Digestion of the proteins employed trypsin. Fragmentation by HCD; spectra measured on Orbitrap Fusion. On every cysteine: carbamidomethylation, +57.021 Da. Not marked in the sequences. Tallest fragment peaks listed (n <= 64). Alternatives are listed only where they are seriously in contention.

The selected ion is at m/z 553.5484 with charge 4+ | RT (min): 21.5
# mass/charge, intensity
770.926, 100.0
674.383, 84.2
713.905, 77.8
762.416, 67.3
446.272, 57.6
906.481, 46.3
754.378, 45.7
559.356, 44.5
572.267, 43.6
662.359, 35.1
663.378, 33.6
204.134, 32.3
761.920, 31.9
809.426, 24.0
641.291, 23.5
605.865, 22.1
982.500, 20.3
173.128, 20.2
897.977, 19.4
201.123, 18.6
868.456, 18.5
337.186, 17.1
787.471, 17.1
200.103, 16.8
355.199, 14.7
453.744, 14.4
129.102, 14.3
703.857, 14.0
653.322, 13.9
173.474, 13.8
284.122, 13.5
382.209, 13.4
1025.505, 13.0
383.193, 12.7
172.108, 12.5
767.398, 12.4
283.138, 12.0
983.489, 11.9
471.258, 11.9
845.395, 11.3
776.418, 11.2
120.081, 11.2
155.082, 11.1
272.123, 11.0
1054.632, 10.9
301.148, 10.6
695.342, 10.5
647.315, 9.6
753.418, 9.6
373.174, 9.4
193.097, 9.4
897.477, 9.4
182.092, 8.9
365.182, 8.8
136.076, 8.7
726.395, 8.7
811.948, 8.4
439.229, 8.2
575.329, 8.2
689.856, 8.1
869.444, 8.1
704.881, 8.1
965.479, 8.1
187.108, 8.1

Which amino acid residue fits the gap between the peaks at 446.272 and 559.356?
Here the gap is 113.084, a match for leucine or isoleucine (L/I) with its residue mass of 113.084.

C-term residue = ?
Lysine, K.

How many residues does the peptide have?
20 amino acid residues.

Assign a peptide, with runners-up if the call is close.
QATVGDVNTDRPGLLDLK[GG]GK
Confidence: 0.99

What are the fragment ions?
204.134,y2+
446.272,y3+
559.356,y4+
674.383,y5+
787.471,y6+
1054.632,y9+
605.865,y10++
663.378,y11++
713.905,y12++
770.926,y13++
906.481,y16++
200.103,b2+
301.148,b3+
572.267,b6+
129.102,y1-H2O+
187.108,y2-NH3+
761.920,y13-H2O++
762.416,y13-NH3++
811.948,y14-NH3++
897.477,y16-H2O++
897.977,y16-NH3++
182.092,b2-H2O+
283.138,b3-H2O+
284.122,b3-NH3+
382.209,b4-H2O+
383.193,b4-NH3+
439.229,b5-H2O+
653.322,b7-H2O+
647.315,b13-H2O++
703.857,b14-H2O++
172.108,a2+
155.082,int(PG)
173.128,int(TV-CO)
201.123,int(TV)
272.123,int(VGD)
373.174,int(TVGD)
471.258,int(DLK[GG])

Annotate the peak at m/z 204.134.
Ion: y2+. m/z: 204.134. Corresponds to the last 2 residues (GK), charge 1+.

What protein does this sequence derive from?
Acyl-CoA-binding protein (Dbi, P31786), residues 34 to 53.

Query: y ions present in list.
y2, y3, y4, y5, y6, y9, y10, y11, y12, y13 and y16.